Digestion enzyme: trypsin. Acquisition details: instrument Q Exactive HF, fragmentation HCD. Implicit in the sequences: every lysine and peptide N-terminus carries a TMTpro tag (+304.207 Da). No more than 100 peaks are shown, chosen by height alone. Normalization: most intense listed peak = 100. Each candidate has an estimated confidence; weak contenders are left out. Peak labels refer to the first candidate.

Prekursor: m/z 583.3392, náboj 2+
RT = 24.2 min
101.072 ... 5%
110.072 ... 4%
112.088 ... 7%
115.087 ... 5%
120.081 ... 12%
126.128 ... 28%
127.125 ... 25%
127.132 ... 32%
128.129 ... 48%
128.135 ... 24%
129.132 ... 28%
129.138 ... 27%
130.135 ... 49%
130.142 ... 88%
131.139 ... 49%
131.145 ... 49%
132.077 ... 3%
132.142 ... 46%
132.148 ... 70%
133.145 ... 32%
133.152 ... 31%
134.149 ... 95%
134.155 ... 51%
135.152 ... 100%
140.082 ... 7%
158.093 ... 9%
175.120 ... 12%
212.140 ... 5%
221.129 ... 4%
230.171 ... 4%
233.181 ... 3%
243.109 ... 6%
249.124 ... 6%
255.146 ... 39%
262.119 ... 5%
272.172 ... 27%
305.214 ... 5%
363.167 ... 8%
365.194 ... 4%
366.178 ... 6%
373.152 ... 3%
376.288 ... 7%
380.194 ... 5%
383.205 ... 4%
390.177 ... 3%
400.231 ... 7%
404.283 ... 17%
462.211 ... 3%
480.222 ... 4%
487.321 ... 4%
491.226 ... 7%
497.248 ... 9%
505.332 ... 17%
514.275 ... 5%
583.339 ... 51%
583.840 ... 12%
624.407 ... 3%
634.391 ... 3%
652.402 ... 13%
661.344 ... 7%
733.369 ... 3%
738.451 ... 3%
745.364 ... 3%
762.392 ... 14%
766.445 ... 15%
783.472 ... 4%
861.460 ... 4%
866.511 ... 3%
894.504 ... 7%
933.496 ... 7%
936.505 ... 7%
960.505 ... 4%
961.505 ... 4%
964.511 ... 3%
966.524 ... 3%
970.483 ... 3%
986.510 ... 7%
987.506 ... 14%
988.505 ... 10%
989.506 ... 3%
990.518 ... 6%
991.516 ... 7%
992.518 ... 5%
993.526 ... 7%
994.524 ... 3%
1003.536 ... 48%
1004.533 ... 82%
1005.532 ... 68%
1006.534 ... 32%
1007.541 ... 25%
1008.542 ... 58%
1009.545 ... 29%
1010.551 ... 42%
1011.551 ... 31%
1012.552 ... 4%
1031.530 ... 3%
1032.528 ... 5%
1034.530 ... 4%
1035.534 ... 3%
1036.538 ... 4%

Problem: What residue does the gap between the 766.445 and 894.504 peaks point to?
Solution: The two peaks differ by 128.059; this matches glutamine (Q), residue mass 128.059.

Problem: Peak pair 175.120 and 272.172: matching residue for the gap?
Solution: The distance between the peaks is 97.052, which fits the residue mass of proline (P), 97.053.

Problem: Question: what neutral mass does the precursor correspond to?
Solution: Take the m/z, subtract 1.00728, multiply what remains by 2, and you get 1164.664 Da.

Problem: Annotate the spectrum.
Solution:
101.072 → imm. Q
112.088 → imm. R-NH3
120.081 → imm. F
126.128 → reporter ion
127.125 → reporter ion
127.132 → reporter ion
128.129 → reporter ion
128.135 → reporter ion
129.132 → reporter ion
129.138 → reporter ion
130.135 → reporter ion
130.142 → reporter ion
131.139 → reporter ion
131.145 → reporter ion
132.142 → reporter ion
132.148 → reporter ion
133.145 → reporter ion
133.152 → reporter ion
134.149 → reporter ion
134.155 → reporter ion
135.152 → reporter ion
158.093 → y1-NH3
175.120 → y1
255.146 → y2-NH3
272.172 → y2
305.214 → whole tag
363.167 → int(TFN)
376.288 → a1
383.205 → y3-NH3
390.177 → int(FNQ)
400.231 → y3
404.283 → b1
487.321 → b2-H2O
491.226 → int(TFNQ)
497.248 → y4-NH3
505.332 → b2
514.275 → y4
583.339 → precursor 2+
583.840 → precursor 2+ isotope
624.407 → a3
634.391 → b3-H2O
652.402 → b3
661.344 → y5
738.451 → a4
745.364 → y6-NH3
762.392 → y6
766.445 → b4
866.511 → a5
894.504 → b5

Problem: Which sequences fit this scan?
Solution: VTFNQPR (0.99)

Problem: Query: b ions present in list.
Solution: b1, b2, b3, b4 and b5.